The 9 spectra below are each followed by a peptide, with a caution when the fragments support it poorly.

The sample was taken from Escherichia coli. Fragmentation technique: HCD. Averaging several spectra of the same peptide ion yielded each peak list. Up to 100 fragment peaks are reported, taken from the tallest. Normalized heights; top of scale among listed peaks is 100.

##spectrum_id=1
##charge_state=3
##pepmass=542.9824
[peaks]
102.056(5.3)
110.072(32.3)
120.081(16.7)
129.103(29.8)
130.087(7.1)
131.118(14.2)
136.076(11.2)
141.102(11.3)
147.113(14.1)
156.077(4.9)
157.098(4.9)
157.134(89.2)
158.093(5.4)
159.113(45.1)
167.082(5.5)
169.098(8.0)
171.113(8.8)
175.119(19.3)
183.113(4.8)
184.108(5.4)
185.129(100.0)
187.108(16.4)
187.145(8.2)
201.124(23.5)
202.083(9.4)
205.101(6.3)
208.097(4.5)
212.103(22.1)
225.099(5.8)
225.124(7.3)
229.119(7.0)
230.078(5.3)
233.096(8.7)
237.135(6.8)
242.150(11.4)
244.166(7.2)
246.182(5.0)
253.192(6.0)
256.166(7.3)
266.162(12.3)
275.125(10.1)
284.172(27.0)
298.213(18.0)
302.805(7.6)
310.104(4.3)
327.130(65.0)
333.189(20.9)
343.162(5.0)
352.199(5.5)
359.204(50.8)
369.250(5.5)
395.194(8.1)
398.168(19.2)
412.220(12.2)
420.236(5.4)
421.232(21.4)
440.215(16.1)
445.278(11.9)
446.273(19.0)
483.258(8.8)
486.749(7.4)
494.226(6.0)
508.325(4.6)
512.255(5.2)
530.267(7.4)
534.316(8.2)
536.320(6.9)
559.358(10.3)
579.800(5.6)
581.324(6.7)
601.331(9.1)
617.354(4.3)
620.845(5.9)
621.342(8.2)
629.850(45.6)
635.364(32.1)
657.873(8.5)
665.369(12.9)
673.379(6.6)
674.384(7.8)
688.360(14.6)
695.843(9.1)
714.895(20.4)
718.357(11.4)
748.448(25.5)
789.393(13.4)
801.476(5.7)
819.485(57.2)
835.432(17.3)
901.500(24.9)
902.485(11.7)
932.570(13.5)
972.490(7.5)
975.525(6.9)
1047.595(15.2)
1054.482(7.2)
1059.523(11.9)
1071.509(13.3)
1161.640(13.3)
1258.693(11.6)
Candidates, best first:
1. IAIAPNDIAITLHHK - 99%
Modified residues: none | Matched intensity: 50% | Residues whose order the peaks leave open: I1-A2
Fragment ions: 147.113 is y1; 284.172 is y2; 421.232 is y3; 534.316 is y4; 635.364 is y5; 748.448 is y6; 819.485 is y7; 932.570 is y8; 1047.595 is y9; 1161.640 is y10; 581.324 is y10++; 1258.693 is y11; 629.850 is y11++; 665.369 is y12++; 185.129 is b2; 298.213 is b3; 369.250 is b4; 129.103 is y1-H2O; 130.087 is y1-NH3; 266.162 is y2-H2O; 617.354 is y5-H2O; 801.476 is y7-H2O; 620.845 is y11-H2O++; 621.342 is y11-NH3++; 157.134 is a2; 256.166 is int(AIA); 327.130 is int(PND); 343.162 is int(NDI); 352.199 is int(TLH); 398.168 is int(APND); 440.215 is int(PNDI); 110.072 is immonium H

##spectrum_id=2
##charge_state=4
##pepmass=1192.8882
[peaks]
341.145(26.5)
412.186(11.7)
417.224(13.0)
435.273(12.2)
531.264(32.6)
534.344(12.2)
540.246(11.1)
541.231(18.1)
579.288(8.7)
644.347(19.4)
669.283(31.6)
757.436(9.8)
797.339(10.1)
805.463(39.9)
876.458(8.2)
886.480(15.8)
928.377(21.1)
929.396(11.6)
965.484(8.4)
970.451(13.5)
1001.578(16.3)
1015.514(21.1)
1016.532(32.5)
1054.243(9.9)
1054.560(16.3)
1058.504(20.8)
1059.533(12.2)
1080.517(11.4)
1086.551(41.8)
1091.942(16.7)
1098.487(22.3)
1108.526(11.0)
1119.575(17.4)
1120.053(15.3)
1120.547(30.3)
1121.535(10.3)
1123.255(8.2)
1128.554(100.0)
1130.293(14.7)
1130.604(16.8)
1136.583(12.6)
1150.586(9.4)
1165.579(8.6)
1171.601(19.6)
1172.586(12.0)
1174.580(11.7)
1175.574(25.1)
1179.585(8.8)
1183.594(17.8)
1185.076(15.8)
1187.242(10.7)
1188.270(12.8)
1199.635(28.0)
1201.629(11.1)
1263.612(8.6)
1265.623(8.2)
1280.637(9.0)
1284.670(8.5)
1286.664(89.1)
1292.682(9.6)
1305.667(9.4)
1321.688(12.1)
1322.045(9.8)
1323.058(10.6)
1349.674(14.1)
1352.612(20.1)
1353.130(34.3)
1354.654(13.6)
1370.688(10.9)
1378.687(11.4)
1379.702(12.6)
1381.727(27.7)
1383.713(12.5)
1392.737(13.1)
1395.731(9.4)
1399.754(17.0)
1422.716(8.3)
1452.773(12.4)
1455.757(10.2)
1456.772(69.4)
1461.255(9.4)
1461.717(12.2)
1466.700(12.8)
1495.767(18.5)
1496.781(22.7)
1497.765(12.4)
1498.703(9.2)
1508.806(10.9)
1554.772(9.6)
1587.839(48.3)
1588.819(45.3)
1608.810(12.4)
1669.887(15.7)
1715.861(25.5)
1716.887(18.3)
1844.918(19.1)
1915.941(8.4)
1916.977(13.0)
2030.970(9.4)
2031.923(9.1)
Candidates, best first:
1. IIAHVDGVPVLTSQYGTLN[Deamidated]GQYALRIEHLINPILNSLNEEQPK - 75%
2. IIAHVDGVPVLTSQYGTLNGQYALRIEHLIN[Deamidated]PILNSLNEEQPK - 15%
The doubt is over which residue is modified.
Fragment ions (best match): 1058.504 is y9; 1171.601 is y10; 1284.670 is y11; 1381.727 is y12; 1495.767 is y13; 1608.810 is y14; 1452.773 is y25++; 1669.887 is y29++; 1322.045 is y35+++; 435.273 is b4; 534.344 is b5; 805.463 is b8; 1001.578 is b10; 876.458 is b17++; 1455.757 is b27++; 1016.532 is b28+++; 1054.243 is b29+++; 1091.942 is b30+++; 1054.560 is b29+++ M+1; 1172.586 is y10 M+1; 1496.781 is y13 M+1; 1497.765 is y13 M+2

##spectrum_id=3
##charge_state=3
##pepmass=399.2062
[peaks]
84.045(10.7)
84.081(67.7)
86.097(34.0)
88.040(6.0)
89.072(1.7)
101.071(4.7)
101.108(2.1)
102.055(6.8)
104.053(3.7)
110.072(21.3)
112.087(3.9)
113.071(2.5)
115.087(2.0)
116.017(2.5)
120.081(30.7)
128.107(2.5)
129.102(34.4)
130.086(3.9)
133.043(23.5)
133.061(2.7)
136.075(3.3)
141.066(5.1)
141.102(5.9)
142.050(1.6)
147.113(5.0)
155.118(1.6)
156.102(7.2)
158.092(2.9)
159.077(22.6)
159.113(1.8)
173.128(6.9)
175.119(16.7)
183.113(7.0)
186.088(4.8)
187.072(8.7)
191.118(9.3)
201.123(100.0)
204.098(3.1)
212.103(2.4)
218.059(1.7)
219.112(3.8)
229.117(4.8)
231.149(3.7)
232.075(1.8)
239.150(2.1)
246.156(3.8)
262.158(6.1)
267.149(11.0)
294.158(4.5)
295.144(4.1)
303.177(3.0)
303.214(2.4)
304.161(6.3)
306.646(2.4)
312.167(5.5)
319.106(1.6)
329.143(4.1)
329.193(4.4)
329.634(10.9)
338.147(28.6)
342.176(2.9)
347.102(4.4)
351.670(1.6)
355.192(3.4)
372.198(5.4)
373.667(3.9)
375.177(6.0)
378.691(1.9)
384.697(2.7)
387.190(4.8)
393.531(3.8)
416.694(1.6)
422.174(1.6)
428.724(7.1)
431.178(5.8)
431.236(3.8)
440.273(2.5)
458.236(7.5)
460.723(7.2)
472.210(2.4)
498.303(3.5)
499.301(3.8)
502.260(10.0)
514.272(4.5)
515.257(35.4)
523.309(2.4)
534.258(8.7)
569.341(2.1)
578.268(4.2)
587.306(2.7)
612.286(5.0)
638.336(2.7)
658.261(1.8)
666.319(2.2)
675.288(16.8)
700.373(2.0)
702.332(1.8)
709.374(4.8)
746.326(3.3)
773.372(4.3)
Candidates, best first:
1. KFFADM[Oxidation]HRK - 90%
Modified residues: oxidation on M6 | Matched intensity: 32% | Residues whose order the peaks leave open: none
Fragment ions: 147.113 is y1; 303.214 is y2; 440.273 is y3; 587.306 is y4; 294.158 is y4++; 702.332 is y5; 351.670 is y5++; 773.372 is y6; 387.190 is y6++; 460.723 is y7++; 534.258 is y8++; 129.102 is y1-H2O; 130.086 is y1-NH3; 523.309 is y4-CH4SO; 262.158 is y4-CH4SO++; 638.336 is y5-CH4SO; 709.374 is y6-CH4SO; 355.192 is y6-CH4SO++; 428.724 is y7-CH4SO++; 502.260 is y8-CH4SO++; 101.108 is a1; 393.531 is precursor-NH3+++; 84.081 is immonium K-NH3; 88.040 is immonium D; 104.053 is immonium M; 110.072 is immonium H; 112.087 is immonium R-NH3; 120.081 is immonium F

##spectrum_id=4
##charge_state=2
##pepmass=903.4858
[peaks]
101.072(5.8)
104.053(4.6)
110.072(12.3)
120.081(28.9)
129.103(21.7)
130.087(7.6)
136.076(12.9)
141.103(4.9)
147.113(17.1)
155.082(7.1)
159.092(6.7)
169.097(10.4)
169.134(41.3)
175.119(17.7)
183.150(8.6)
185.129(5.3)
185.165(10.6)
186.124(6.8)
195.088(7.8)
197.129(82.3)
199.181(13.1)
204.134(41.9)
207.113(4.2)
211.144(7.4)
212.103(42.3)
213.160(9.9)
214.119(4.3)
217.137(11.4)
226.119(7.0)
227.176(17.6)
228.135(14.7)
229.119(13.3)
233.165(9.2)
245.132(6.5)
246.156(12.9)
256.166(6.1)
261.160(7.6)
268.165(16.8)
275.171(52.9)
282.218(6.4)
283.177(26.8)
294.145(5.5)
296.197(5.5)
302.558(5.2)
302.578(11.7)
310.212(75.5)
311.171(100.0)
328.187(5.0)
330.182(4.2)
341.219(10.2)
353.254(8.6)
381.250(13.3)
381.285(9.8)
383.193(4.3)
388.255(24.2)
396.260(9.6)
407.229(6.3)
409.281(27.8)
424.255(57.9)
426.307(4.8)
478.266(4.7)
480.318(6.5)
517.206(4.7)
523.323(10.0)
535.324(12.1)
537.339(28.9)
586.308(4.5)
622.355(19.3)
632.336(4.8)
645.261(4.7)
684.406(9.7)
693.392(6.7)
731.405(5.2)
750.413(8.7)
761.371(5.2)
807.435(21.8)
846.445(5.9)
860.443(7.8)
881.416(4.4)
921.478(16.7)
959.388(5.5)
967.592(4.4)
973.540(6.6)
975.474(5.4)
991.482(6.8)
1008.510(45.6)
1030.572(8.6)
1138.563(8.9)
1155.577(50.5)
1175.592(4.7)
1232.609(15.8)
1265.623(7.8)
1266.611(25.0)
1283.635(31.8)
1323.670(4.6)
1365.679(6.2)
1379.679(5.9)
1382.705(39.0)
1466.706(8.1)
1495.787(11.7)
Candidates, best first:
1. ILLSFGSLEDVSLADAR - 90%
Modified residues: none | Matched intensity: 11% | Residues whose order the peaks leave open: S7-L8, E9-D10, S12-D15
Fragment ions: 175.119 is y1; 246.156 is y2; 632.336 is y6; 731.405 is y7; 975.474 is y9; 1175.592 is y11; 1232.609 is y12; 1379.679 is y13; 1466.706 is y14; 227.176 is b2; 409.281 is b4-H2O; 199.181 is a2; 120.081 is immonium F

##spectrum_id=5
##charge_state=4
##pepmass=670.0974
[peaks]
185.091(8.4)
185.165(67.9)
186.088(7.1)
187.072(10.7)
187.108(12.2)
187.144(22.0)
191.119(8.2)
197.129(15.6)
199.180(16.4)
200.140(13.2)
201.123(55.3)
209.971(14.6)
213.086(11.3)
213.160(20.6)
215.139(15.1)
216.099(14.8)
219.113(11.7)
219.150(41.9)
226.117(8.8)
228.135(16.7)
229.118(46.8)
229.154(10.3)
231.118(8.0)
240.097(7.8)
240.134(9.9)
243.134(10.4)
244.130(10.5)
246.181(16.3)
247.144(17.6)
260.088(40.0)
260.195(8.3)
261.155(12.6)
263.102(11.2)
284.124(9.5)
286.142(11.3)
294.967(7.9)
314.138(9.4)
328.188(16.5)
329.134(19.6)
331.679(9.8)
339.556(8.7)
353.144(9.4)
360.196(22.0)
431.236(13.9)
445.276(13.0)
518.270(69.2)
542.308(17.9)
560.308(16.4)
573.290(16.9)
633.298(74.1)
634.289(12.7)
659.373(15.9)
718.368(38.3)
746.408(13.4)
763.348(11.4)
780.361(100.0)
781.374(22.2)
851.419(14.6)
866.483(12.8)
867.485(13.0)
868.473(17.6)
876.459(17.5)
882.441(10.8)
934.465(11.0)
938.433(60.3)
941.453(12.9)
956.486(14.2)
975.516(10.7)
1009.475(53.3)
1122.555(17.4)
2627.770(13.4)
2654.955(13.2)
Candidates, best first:
1. IVDSSALTEQVVVDVLASAFDSAGQR - 99%
Modified residues: none | Matched intensity: 51% | Residues whose order the peaks leave open: I1-V2, S4-A6, L7-V12, V13-V15, S18-A19, G24-R26
Fragment ions: 360.196 is y3; 431.236 is y4; 518.270 is y5; 633.298 is y6; 780.361 is y7; 938.433 is y9; 1009.475 is y10; 1122.555 is y11; 718.368 is y14++; 213.160 is b2; 328.188 is b3; 573.290 is b6; 763.348 is y7-NH3; 185.165 is a2; 186.088 is int(GQ); 187.144 is int(LT-CO); 191.119 is int(AF-CO); 197.129 is int(LT-H2O); 200.140 is int(QV-CO); 215.139 is int(LT); 216.099 is int(SAG); 219.113 is int(AF); 228.135 is int(QV); 263.102 is int(FD); 781.374 is y7 M+1

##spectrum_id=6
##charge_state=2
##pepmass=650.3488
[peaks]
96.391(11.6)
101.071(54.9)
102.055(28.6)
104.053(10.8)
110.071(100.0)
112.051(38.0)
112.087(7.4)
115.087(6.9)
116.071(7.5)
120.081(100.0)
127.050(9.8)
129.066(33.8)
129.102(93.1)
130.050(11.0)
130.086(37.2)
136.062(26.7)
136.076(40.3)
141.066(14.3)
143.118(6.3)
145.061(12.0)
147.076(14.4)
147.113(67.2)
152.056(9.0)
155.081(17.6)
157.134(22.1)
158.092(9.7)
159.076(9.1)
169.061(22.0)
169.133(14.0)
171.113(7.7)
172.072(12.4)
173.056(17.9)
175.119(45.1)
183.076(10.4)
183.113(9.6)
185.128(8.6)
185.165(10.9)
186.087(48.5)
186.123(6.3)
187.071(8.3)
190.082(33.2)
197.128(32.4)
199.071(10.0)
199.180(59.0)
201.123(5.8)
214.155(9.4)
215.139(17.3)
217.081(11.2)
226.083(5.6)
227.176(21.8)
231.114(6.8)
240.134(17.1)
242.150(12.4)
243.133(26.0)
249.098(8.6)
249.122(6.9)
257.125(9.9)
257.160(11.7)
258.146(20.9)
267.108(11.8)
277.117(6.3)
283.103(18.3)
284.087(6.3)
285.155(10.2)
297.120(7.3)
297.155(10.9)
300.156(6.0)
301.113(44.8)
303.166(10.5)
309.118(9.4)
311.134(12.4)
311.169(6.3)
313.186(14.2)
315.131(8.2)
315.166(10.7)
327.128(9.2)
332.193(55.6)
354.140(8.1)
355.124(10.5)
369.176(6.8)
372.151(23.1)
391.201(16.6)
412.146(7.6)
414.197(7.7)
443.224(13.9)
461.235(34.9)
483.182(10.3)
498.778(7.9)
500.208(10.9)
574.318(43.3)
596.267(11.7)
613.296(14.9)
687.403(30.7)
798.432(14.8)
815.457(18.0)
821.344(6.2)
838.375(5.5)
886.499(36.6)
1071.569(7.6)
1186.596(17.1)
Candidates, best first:
1. IN[Deamidated]GQAQILEGQK - 99%
Modified residues: deamidation on N2 | Matched intensity: 38% | Residues whose order the peaks leave open: G3-Q4, G10-Q11
Fragment ions: 147.113 is y1; 332.193 is y3; 461.235 is y4; 574.318 is y5; 687.403 is y6; 815.457 is y7; 886.499 is y8; 1071.569 is y10; 1186.596 is y11; 414.197 is b4; 613.296 is b6; 129.102 is y1-H2O; 130.086 is y1-NH3; 257.160 is y2-H2O; 315.166 is y3-NH3; 443.224 is y4-H2O; 798.432 is y7-NH3; 498.778 is y9-H2O++; 596.267 is b6-NH3; 201.123 is a2; 258.146 is a3; 257.125 is int(GQA); 297.120 is int(EGQ-H2O); 300.156 is int(LEG); 301.113 is int(N[Deamidated]GQ); 313.186 is int(AQI); 315.131 is int(EGQ); 372.151 is int(N[Deamidated]GQA); 101.071 is immonium Q; 102.055 is immonium E

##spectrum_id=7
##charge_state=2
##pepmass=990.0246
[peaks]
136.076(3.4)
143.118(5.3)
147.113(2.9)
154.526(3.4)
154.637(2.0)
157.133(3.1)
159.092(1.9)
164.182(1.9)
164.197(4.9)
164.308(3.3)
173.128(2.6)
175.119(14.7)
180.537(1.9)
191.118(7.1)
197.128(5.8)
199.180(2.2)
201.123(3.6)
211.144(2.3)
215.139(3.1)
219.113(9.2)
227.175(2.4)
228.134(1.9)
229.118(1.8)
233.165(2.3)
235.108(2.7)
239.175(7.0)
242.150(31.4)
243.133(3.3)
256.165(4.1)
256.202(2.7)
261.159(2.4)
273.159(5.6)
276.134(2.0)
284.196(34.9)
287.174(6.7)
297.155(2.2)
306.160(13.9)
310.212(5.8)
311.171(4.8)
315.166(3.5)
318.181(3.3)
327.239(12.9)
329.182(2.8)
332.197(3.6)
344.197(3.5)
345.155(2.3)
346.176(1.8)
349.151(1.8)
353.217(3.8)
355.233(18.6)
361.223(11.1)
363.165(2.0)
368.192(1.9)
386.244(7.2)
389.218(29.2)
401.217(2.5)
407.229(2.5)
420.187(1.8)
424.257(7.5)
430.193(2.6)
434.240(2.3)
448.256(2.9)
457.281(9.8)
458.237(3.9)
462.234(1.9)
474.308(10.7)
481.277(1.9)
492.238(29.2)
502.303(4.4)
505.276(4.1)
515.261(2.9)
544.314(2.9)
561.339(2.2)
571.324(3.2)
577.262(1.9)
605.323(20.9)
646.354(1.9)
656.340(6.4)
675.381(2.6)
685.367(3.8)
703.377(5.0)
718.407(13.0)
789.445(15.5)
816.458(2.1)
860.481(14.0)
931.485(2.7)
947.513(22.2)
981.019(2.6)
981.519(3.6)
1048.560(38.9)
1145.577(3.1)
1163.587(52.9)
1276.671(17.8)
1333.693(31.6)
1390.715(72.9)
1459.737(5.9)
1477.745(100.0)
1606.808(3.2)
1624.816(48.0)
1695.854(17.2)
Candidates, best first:
1. IGIAFSGGLDTSAALLWMR - 99%
Modified residues: none | Matched intensity: 81% | Residues whose order the peaks leave open: I1-I3
Fragment ions: 175.119 is y1; 306.160 is y2; 492.238 is y3; 605.323 is y4; 718.407 is y5; 789.445 is y6; 860.481 is y7; 947.513 is y8; 1048.560 is y9; 1163.587 is y10; 1276.671 is y11; 1333.693 is y12; 1390.715 is y13; 1477.745 is y14; 1624.816 is y15; 1695.854 is y16; 284.196 is b3; 355.233 is b4; 502.303 is b5; 646.354 is b7; 703.377 is b8; 816.458 is b9; 931.485 is b10; 1145.577 is y10-H2O; 1459.737 is y14-H2O; 1606.808 is y15-H2O; 571.324 is b6-H2O; 685.367 is b8-H2O; 143.118 is a2; 256.202 is a3; 327.239 is a4; 474.308 is a5; 675.381 is a8; 981.019 is precursor-H2O++; 981.519 is precursor-NH3++; 191.118 is int(AF-CO); 199.180 is int(LL-CO); 201.123 is int(LD-CO); 219.113 is int(AF); 227.175 is int(LL); 228.134 is int(GGL); 229.118 is int(LD); 235.108 is int(FS); 242.150 is int(GIA); 256.165 is int(AAL); 315.166 is int(SGGL); 332.197 is int(IAF); 349.151 is int(FSGG); 363.165 is int(AFSG); 389.218 is int(GIAF); 159.092 is immonium W

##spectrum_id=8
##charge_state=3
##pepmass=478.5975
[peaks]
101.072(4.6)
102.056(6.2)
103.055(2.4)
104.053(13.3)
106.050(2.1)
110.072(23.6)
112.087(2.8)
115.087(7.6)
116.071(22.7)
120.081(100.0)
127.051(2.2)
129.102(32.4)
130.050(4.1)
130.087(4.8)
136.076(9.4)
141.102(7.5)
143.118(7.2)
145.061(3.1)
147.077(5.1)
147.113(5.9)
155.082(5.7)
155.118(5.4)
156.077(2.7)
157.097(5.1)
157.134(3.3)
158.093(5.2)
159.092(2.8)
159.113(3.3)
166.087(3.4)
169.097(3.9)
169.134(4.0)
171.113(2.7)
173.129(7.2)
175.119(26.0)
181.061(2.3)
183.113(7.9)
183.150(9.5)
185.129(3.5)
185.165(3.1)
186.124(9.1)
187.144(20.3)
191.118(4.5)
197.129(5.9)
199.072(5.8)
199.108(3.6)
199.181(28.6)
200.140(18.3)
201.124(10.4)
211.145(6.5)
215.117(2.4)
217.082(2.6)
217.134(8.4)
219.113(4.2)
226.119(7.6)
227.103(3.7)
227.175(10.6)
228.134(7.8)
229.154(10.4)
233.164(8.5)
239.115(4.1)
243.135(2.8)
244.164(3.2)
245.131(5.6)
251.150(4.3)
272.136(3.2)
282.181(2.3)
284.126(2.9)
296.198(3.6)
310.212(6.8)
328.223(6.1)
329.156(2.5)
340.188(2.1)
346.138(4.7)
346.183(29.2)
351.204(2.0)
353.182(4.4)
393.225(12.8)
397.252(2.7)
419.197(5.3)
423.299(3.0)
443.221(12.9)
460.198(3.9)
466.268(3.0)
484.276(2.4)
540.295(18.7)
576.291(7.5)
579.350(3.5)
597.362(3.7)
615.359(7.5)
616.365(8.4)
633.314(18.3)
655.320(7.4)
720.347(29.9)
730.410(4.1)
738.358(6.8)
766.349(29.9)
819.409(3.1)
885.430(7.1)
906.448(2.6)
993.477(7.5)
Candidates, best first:
1. IITLSSVSGVMGNR - 99%
Modified residues: none | Matched intensity: 25% | Residues whose order the peaks leave open: G12-N13
Fragment ions: 175.119 is y1; 346.183 is y3; 239.115 is y4++; 576.291 is y5; 633.314 is y6; 720.347 is y7; 819.409 is y8; 906.448 is y9; 993.477 is y10; 227.175 is b2; 328.223 is b3; 158.093 is y1-NH3; 272.136 is y2-NH3; 329.156 is y3-NH3; 460.198 is y4-NH3; 310.212 is b3-H2O; 423.299 is b4-H2O; 597.362 is b6-H2O; 199.181 is a2; 104.053 is immonium M; 112.087 is immonium R-NH3

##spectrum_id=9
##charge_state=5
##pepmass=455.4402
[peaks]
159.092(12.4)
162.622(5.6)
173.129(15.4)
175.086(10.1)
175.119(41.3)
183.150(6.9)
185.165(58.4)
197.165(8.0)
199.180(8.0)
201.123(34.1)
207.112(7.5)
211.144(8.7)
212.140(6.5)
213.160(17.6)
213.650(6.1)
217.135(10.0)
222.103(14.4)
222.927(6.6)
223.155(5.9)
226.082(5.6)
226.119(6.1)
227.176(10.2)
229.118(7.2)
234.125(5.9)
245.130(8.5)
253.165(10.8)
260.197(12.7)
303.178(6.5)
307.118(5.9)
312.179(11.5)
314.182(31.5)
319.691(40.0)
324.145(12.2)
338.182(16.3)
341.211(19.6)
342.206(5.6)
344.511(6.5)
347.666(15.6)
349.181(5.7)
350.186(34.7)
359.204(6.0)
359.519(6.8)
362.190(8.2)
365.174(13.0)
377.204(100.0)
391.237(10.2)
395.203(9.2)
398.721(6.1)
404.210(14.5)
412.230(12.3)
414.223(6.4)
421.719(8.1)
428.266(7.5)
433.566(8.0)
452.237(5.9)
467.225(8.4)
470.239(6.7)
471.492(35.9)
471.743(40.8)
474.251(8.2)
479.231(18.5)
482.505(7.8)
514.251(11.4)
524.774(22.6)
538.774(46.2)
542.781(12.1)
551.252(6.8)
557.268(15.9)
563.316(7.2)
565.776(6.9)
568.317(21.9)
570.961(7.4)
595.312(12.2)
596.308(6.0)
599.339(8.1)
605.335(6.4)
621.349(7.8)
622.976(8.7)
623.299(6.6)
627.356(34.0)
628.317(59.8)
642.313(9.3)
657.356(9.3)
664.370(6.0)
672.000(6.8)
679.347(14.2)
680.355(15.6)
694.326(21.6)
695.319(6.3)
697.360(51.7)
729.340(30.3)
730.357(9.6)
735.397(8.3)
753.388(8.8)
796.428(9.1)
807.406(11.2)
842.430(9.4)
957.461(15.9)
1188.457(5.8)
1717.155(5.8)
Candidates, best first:
1. IRRPDDWHLHLRDGDMLK - 99%
Modified residues: none | Matched intensity: 29% | Residues whose order the peaks leave open: I1-R3, L11-D13, G14-D15, L17-K18
Fragment ions: 260.197 is y2; 391.237 is y3; 474.251 is y8++; 542.781 is y9++; 362.190 is y9+++; 213.650 is b3++; 175.119 is b4+++; 319.691 is b5++; 753.388 is b6; 377.204 is b6++; 470.239 is b7++; 538.774 is b8++; 359.519 is b8+++; 595.312 is b9++; 570.961 is b13+++; 628.317 is b15+++; 672.000 is b16+++; 253.165 is b2-NH3; 621.349 is b5-NH3; 735.397 is b6-H2O; 159.092 is immonium W